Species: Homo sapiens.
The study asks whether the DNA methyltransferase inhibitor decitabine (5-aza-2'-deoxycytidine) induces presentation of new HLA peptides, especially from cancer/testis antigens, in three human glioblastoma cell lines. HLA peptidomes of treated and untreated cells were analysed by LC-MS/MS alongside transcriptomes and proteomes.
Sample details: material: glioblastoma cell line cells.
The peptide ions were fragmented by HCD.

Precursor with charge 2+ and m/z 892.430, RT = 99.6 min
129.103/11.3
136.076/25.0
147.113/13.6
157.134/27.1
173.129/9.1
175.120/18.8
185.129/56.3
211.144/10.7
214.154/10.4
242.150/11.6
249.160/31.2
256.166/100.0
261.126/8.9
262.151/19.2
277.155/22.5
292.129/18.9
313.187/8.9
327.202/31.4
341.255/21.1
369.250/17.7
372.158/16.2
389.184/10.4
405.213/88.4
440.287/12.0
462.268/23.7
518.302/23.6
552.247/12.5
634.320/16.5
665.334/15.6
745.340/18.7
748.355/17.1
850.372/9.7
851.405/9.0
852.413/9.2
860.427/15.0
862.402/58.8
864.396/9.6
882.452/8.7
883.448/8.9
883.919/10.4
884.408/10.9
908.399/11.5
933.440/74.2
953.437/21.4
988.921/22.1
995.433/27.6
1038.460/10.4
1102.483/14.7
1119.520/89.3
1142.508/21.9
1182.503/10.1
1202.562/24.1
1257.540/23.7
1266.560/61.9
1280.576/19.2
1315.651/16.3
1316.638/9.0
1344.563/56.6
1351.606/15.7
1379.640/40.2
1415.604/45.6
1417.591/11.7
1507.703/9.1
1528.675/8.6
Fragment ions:
136.076,Y immonium
175.120,y1
214.154,internal QI-CO
242.150,internal QI
249.160,a2
261.126,internal IM[Oxidation]
262.151,y2
277.155,b2
292.129,internal YQ
389.184,internal QIM[Oxidation]
405.213,b3
462.268,y4
518.302,b4
552.247,internal YQIM[Oxidation]
634.320,y6
665.334,b5
748.355,y7
851.405,b6
852.413,b6 iso1
860.427,p-CH4SO^2
862.402,y8
883.919,p-NH3^2
933.440,y9
1102.483,y10-NH3
1119.520,y10
1202.562,y11-CH4SO
1266.560,y11
1379.640,y12
1507.703,y13
ID: IYQIM[Oxidation]WANNGDSISR
Reliability: confident, 99%
Molecular formula: C77H118N22O25S | Calculated mass: 1782.8359 Da | Matched intensity: 52% | Bonds covered: 11 of 14 | Protein's organism: Homo sapiens | Measured neutral mass: 1782.845 Da